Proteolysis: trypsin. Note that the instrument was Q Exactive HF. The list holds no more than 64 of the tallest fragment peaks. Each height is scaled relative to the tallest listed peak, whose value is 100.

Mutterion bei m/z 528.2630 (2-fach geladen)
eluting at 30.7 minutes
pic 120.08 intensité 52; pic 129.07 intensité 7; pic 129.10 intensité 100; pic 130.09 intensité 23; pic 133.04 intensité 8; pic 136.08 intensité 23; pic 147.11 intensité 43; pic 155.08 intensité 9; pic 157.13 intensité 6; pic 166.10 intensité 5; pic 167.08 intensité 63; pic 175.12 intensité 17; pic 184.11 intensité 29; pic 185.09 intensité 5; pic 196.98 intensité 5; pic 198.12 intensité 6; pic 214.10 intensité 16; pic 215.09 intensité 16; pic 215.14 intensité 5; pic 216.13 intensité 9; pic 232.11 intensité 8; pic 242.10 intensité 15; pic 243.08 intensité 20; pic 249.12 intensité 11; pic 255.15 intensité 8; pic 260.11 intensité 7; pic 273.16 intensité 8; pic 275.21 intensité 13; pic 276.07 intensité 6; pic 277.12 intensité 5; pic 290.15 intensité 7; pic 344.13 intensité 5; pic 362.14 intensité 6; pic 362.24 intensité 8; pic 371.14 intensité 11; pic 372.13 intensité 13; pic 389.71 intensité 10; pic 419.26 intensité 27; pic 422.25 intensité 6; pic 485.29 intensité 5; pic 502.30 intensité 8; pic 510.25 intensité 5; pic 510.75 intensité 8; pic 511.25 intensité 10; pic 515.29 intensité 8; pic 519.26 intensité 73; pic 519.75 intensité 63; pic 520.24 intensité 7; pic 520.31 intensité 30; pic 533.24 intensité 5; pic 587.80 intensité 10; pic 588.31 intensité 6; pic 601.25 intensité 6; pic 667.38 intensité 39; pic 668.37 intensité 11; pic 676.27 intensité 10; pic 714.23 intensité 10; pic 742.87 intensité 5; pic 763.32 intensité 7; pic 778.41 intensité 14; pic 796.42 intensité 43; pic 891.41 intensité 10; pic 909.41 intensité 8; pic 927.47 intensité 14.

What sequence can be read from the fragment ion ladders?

With m/z 528.2630 and charge 2+, the precursor has a neutral mass of 1054.511 Da.

From the C-terminus, the y series, with water plus one proton (19.018) as its origin:
y1 147.11: +128.09 = K
y2 275.21: +128.10 = K
y3 362.24: +87.03 = S
y4 419.26: +57.02 = G
y5 520.31: +101.05 = T
y6 667.38: +147.07 = F
y7 796.42: +129.04 = E
y8 927.47: +131.05 = M
Between the last y ion and the whole peptide (MH+): 128.05 = Q

b series, reading in from the N-terminus, initial value a proton (1.007):
b2 260.11: +259.10 = a gap that may be C(+57.02) + V, or M + Q (this step gives no order)
b ion 909.41: +649.30 = residues left unassigned
Interval from the last b ion to the full peptide (MH+ less H2O): 128.10 = K

Assigned peptide QMEFTGSKK, theoretical mass 1054.512 Da.

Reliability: near certain
Annotation:
- imm(F), 120.08
- y1-H2O, 129.10
- y1-NH3, 130.09
- y1, 147.11
- internal SK-H2O, 198.12
- internal SK, 216.13
- a2, 232.11
- b2-H2O, 242.10
- b2-NH3, 243.08
- internal FT, 249.12
- internal GSK-H2O, 255.15
- b2, 260.11
- internal GSK, 273.16
- y2, 275.21
- internal EF, 277.12
- y3, 362.24
- b3-H2O, 371.14
- b3-NH3, 372.13
- y7-H2O++, 389.71
- y4, 419.26
- y5-H2O, 502.30
- parent-H2O++, 519.26
- parent-NH3++, 519.75
- y5, 520.31
- y6, 667.38
- b6-H2O, 676.27
- y7-H2O, 778.41
- y7, 796.42
- b8-H2O, 891.41
- b8, 909.41
- y8, 927.47